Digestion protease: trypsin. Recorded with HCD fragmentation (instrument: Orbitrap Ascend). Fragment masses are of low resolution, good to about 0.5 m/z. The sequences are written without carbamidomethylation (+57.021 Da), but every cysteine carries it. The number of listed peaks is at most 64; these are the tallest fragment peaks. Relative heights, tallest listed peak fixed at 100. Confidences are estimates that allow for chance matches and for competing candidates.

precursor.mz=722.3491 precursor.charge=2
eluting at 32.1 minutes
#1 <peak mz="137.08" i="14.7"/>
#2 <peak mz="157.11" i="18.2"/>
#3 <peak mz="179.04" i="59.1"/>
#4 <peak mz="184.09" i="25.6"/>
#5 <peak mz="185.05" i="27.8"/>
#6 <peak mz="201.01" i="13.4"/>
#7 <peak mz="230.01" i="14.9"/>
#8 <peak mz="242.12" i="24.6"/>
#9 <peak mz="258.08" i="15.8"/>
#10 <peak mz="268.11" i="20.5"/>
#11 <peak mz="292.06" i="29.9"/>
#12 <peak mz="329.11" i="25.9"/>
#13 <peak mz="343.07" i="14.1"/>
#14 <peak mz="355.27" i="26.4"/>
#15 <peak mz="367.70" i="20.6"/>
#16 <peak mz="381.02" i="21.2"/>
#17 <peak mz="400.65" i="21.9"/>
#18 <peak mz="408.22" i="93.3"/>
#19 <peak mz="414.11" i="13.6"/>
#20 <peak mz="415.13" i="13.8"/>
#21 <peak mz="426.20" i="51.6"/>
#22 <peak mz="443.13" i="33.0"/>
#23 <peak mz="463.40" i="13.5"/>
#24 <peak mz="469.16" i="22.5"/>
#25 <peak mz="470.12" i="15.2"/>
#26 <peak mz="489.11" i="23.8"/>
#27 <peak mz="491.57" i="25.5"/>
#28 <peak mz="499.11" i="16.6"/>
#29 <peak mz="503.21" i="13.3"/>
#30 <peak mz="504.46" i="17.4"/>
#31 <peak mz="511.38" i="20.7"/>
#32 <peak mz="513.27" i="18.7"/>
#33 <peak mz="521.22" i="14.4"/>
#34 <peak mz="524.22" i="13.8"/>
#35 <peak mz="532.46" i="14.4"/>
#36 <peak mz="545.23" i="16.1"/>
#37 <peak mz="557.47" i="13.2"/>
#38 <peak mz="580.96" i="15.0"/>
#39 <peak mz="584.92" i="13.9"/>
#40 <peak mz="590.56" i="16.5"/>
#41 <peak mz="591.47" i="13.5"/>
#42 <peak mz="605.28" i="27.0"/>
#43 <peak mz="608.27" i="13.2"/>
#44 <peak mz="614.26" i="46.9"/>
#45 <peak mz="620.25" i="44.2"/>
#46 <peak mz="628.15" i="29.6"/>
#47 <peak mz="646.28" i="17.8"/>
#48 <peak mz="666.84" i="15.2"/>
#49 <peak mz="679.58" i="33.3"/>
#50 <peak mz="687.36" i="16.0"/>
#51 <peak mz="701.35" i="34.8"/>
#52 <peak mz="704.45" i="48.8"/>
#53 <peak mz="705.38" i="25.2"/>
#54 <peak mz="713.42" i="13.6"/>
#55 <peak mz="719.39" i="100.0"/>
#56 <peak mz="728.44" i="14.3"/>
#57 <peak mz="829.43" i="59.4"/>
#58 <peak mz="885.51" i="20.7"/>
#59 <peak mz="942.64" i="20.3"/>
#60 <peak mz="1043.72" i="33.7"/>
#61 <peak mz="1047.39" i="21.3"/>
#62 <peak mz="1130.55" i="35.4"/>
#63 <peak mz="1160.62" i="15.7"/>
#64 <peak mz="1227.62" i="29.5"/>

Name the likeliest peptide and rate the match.
TDPSTLTEEEVSK(+8.01) (confidence 99%)

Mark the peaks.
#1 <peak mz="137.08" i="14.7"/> y1-H2O
#2 <peak mz="157.11" i="18.2"/> unknown
#3 <peak mz="179.04" i="59.1"/> unknown
#4 <peak mz="184.09" i="25.6"/> unknown
#5 <peak mz="185.05" i="27.8"/> unknown
#6 <peak mz="201.01" i="13.4"/> unknown
#7 <peak mz="230.01" i="14.9"/> unknown
#8 <peak mz="242.12" i="24.6"/> y2
#9 <peak mz="258.08" i="15.8"/> unknown
#10 <peak mz="268.11" i="20.5"/> unknown
#11 <peak mz="292.06" i="29.9"/> unknown
#12 <peak mz="329.11" i="25.9"/> unknown
#13 <peak mz="343.07" i="14.1"/> unknown
#14 <peak mz="355.27" i="26.4"/> unknown
#15 <peak mz="367.70" i="20.6"/> unknown
#16 <peak mz="381.02" i="21.2"/> unknown
#17 <peak mz="400.65" i="21.9"/> unknown
#18 <peak mz="408.22" i="93.3"/> unknown
#19 <peak mz="414.11" i="13.6"/> unknown
#20 <peak mz="415.13" i="13.8"/> unknown
#21 <peak mz="426.20" i="51.6"/> unknown
#22 <peak mz="443.13" i="33.0"/> unknown
#23 <peak mz="463.40" i="13.5"/> unknown
#24 <peak mz="469.16" i="22.5"/> unknown
#25 <peak mz="470.12" i="15.2"/> unknown
#26 <peak mz="489.11" i="23.8"/> unknown
#27 <peak mz="491.57" i="25.5"/> unknown
#28 <peak mz="499.11" i="16.6"/> unknown
#29 <peak mz="503.21" i="13.3"/> unknown
#30 <peak mz="504.46" i="17.4"/> unknown
#31 <peak mz="511.38" i="20.7"/> unknown
#32 <peak mz="513.27" i="18.7"/> unknown
#33 <peak mz="521.22" i="14.4"/> unknown
#34 <peak mz="524.22" i="13.8"/> unknown
#35 <peak mz="532.46" i="14.4"/> unknown
#36 <peak mz="545.23" i="16.1"/> unknown
#37 <peak mz="557.47" i="13.2"/> unknown
#38 <peak mz="580.96" i="15.0"/> unknown
#39 <peak mz="584.92" i="13.9"/> unknown
#40 <peak mz="590.56" i="16.5"/> unknown
#41 <peak mz="591.47" i="13.5"/> unknown
#42 <peak mz="605.28" i="27.0"/> unknown
#43 <peak mz="608.27" i="13.2"/> unknown
#44 <peak mz="614.26" i="46.9"/> y11(2+)
#45 <peak mz="620.25" i="44.2"/> unknown
#46 <peak mz="628.15" i="29.6"/> unknown
#47 <peak mz="646.28" i="17.8"/> unknown
#48 <peak mz="666.84" i="15.2"/> unknown
#49 <peak mz="679.58" i="33.3"/> unknown
#50 <peak mz="687.36" i="16.0"/> unknown
#51 <peak mz="701.35" i="34.8"/> unknown
#52 <peak mz="704.45" i="48.8"/> unknown
#53 <peak mz="705.38" i="25.2"/> unknown
#54 <peak mz="713.42" i="13.6"/> precursor-H2O(2+)
#55 <peak mz="719.39" i="100.0"/> unknown
#56 <peak mz="728.44" i="14.3"/> y6
#57 <peak mz="829.43" i="59.4"/> y7
#58 <peak mz="885.51" i="20.7"/> unknown
#59 <peak mz="942.64" i="20.3"/> y8
#60 <peak mz="1043.72" i="33.7"/> y9
#61 <peak mz="1047.39" i="21.3"/> unknown
#62 <peak mz="1130.55" i="35.4"/> y10
#63 <peak mz="1160.62" i="15.7"/> unknown
#64 <peak mz="1227.62" i="29.5"/> y11

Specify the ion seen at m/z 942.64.
The peak at m/z 942.64 is assigned to y8, which represents the last 8 residues (LTEEEVSK), charge 1+.